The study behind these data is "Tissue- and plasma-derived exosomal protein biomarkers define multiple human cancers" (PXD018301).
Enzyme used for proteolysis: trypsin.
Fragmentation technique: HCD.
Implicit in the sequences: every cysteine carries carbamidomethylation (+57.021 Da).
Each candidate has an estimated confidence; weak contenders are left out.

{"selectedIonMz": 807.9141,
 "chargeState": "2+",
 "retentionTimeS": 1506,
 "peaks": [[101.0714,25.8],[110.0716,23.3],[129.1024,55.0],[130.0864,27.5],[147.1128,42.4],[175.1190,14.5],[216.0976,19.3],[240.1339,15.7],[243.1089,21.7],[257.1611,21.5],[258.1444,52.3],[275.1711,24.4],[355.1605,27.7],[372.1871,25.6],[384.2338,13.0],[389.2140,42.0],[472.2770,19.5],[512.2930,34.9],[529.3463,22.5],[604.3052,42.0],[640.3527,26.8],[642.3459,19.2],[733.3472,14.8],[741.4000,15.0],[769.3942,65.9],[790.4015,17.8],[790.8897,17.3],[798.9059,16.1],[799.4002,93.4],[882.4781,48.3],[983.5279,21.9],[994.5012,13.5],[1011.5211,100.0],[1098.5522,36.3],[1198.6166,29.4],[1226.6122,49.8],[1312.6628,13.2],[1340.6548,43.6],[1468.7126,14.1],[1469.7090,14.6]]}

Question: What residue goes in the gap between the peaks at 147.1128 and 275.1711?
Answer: The spacing comes out at 128.0583. That corresponds to glutamine (Q), residue mass 128.0586.

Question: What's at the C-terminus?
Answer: K, lysine.

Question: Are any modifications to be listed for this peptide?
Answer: No modification to report.

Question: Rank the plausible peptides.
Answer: {"RNLQQELESQNQK": "99%"}

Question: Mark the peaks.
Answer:
mz,ion
147.11,y1
275.17,y2
389.21,y3
604.31,y5
733.35,y6
384.23,b3
512.29,b4
640.35,b5
769.39,b6
882.48,b7
1011.52,b8
1098.55,b9
1226.61,b10
1340.65,b11
1468.71,b12
129.10,y1-H2O
130.09,y1-NH3
257.16,y2-H2O
258.14,y2-NH3
372.19,y3-NH3
994.50,b8-NH3
741.40,a6
983.53,a8
1198.62,a10
1312.66,a11
798.91,precursor-H2O²⁺
799.40,precursor-NH3²⁺
216.10,internal-SQ
243.11,internal-QN
101.07,Imm-Q
1469.71,b12 13C